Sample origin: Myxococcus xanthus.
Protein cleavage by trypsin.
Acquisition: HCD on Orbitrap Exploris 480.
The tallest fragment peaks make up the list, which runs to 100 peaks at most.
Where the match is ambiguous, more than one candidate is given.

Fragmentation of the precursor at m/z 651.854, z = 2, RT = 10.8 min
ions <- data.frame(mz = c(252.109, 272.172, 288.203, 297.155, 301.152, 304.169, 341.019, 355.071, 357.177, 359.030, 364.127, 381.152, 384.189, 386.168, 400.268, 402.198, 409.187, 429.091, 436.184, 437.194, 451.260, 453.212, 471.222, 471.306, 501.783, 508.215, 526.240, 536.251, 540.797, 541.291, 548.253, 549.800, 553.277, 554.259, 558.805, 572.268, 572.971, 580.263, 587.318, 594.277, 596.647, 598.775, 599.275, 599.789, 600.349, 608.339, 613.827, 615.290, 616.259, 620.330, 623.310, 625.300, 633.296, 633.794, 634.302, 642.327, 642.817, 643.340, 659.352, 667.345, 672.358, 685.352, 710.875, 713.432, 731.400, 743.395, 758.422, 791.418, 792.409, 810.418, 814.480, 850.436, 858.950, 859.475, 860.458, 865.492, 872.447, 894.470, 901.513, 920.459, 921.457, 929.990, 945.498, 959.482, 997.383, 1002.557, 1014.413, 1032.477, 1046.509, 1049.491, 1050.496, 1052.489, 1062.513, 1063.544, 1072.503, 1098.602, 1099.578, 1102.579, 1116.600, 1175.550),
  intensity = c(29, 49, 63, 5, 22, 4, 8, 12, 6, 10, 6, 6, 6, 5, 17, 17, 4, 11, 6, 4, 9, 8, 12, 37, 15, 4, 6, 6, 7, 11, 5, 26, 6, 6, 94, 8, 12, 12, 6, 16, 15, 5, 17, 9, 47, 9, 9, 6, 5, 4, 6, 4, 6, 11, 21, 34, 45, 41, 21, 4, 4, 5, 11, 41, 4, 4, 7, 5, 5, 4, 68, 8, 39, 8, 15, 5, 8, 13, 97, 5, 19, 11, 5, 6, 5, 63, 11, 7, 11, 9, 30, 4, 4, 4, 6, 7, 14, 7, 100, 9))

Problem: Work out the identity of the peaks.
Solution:
mz,ion
272.172,y2
400.268,y3
471.306,y4
600.349,y5
713.432,y6
814.480,y7
901.513,y8
451.260,y8 2+
1002.557,y9
501.783,y9 2+
1116.600,y10
558.805,y10 2+
608.339,y11 2+
301.152,b3
402.198,b4
1098.602,y10-H2O
1099.578,y10-NH3
549.800,y10-H2O 2+
384.189,b4-H2O
471.222,b5-H2O
572.268,b6-H2O
685.352,b7-H2O
643.340,precursor-NH3 2+

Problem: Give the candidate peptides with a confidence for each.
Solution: {"SVNTSTLEAKPR": 0.99}